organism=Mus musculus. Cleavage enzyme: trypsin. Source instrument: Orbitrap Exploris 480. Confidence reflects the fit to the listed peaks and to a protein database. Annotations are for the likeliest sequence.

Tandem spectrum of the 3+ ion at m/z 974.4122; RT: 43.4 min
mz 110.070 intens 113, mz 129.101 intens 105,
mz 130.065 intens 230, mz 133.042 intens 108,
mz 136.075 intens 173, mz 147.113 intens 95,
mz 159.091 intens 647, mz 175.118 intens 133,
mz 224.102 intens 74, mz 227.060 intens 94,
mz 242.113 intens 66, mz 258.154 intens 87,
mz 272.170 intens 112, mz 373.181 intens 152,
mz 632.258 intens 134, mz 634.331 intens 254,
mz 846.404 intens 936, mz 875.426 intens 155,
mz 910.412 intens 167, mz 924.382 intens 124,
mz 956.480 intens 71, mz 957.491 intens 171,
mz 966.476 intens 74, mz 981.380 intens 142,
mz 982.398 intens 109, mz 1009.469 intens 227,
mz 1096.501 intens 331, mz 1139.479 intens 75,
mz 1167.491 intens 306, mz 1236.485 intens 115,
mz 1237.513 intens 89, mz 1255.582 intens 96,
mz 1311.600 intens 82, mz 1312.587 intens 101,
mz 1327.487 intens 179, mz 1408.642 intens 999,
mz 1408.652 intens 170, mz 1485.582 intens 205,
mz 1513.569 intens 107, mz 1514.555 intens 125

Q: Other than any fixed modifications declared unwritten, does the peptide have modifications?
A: Yes. Modification(s): carbamidomethylation on C11.

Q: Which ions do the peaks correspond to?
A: 175.118 -> y1; 272.170 -> y2; 634.331 -> y5; 846.404 -> y7; 1009.469 -> y8; 1096.501 -> y9; 1311.600 -> y12; 1408.652 -> y13; 258.154 -> b2; 373.181 -> b3; 632.258 -> b6; 981.380 -> b9; 1327.487 -> b11; 1513.569 -> b12; 1237.513 -> y21-H2O²⁺; 1485.582 -> a12; 224.102 -> int. PGS-H2O; 242.113 -> int. PGS; 133.042 -> imm(C(cam)); 136.075 -> imm(Y); 159.091 -> imm(W)

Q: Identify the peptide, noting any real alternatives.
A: TRDGSDYEGWC[Carbamidomethyl]WPGSASYPDFTNPR - 0.99

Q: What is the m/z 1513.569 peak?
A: m/z 1513.569 is due to b12, that is, the first 12 residues (TRDGSDYEGWCW), charge 1+.

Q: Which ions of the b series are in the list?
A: b2, b3, b6, b9, b11 and b12.

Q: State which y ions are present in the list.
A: y1, y2, y5, y7, y8, y9, y12 and y13.